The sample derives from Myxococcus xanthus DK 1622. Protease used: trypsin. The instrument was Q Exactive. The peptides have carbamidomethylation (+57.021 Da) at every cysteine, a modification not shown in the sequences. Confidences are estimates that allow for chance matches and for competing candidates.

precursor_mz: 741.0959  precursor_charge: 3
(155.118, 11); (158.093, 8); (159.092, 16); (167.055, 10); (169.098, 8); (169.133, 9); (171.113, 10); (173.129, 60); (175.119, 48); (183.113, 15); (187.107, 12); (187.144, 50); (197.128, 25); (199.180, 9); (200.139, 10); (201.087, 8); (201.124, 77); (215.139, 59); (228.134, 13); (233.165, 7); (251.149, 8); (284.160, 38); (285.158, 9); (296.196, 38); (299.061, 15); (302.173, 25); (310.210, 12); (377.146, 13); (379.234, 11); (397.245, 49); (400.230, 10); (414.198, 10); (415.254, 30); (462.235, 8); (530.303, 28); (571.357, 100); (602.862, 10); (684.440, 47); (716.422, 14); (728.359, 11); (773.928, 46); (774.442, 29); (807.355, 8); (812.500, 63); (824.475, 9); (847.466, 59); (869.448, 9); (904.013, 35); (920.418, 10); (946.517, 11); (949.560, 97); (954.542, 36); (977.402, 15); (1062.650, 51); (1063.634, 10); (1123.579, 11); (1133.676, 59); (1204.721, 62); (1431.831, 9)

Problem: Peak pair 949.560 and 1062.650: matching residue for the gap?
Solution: For a gap of 113.090, the match is leucine or isoleucine (L/I), with residue mass 113.084.

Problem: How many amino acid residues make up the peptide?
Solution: The peptide has 20 residues.

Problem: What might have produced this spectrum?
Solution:
1. LSLTLFDNLAALHQLPLSVR - high

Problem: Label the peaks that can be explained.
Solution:
| m/z | ion |
|---|---|
| 175.12 | y1 |
| 571.36 | y5 |
| 684.44 | y6 |
| 812.50 | y7 |
| 949.56 | y8 |
| 1062.65 | y9 |
| 1133.68 | y10 |
| 1204.72 | y11 |
| 602.86 | y11++ |
| 1431.83 | y13 |
| 716.42 | y13++ |
| 773.93 | y14++ |
| 847.47 | y15++ |
| 904.01 | y16++ |
| 954.54 | y17++ |
| 201.12 | b2 |
| 415.25 | b4 |
| 158.09 | y1-NH3 |
| 183.11 | b2-H2O |
| 296.20 | b3-H2O |
| 397.25 | b4-H2O |
| 173.13 | a2 |
| 169.10 | SV-H2O internal |
| 187.11 | SV internal |
| 187.14 | LT-CO internal |
| 197.13 | LT-H2O internal |
| 200.14 | NL-CO internal |
| 215.14 | LT internal |
| 228.13 | NL internal |
| 251.15 | LH internal |
| 284.16 | SLT-H2O internal |
| 302.17 | SLT internal |
| 377.15 | FDN internal |
| 414.20 | DNLA internal |

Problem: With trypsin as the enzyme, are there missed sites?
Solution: No.

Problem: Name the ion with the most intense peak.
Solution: The ion at m/z 571.357 is y5, corresponding to the last 5 residues (PLSVR), charge 1+.